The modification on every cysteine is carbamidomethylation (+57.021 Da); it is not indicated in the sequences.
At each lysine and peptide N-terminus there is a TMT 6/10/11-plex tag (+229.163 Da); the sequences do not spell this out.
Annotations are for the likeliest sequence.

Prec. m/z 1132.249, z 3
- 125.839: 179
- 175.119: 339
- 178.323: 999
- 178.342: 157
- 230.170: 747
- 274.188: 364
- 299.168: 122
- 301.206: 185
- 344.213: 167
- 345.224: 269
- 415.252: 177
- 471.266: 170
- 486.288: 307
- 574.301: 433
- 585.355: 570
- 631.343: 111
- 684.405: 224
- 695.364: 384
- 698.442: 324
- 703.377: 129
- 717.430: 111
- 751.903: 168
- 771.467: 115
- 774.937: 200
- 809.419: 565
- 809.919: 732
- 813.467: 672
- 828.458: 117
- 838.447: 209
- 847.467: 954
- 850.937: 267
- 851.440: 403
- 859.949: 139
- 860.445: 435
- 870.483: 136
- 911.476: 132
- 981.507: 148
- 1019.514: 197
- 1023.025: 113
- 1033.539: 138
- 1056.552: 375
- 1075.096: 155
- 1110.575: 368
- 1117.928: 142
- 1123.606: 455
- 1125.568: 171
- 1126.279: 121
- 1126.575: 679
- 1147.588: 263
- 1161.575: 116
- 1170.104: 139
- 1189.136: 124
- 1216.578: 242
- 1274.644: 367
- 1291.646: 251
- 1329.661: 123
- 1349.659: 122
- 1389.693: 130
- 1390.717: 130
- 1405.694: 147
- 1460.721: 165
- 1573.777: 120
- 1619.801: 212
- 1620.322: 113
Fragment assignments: 847.467: y7 | 230.170: intact tag | 1126.575: prec-NH3^3+ | 813.467: b6 | 585.355: b4 | 1056.552: b9 | 1274.644: b21^2+ | 274.188: y2 | 175.119: y1 | 698.442: b5 | 486.288: b3 | 345.224: y3 | 1291.646: y22^2+ | 1216.578: b10 | 684.405: y6 | 774.937: y12^2+ | 1019.514: y9 | 301.206: b1 | 415.252: b2 | 1460.721: b12 | 1405.694: y24^2+ | 1170.104: y19^2+ | 1033.539: y17^2+ | 870.483: b7 | 911.476: y15^2+ | 1329.661: b11 | 1573.777: b13 | 1161.575: y19-NH3^2+
Peptide: ANAVLDGADCIMLSGETAKGDYPLEAVR - 99%
Chemical formula: C140[13C]8H242N36[15N]2O48S2 | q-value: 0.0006 | Protein: Pyruvate kinase PKM (PKM, P14618) | Observed mass: 3393.725 Da | Peptide ends: one end was not made by the enzyme | Order not shown by the fragments: A8-D9, S14-E16, T17-K19, G20-D21, P23-E25

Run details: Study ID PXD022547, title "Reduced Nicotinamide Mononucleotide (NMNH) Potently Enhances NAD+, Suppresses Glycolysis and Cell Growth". The biological source of the sample is Homo sapiens. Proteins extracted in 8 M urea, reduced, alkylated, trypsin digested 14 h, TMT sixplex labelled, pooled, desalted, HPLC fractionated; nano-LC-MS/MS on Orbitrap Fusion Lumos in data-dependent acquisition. Sample details: material: cultured cells. Enzyme: trypsin. Which instrument and fragmentation? Orbitrap Fusion Lumos and HCD.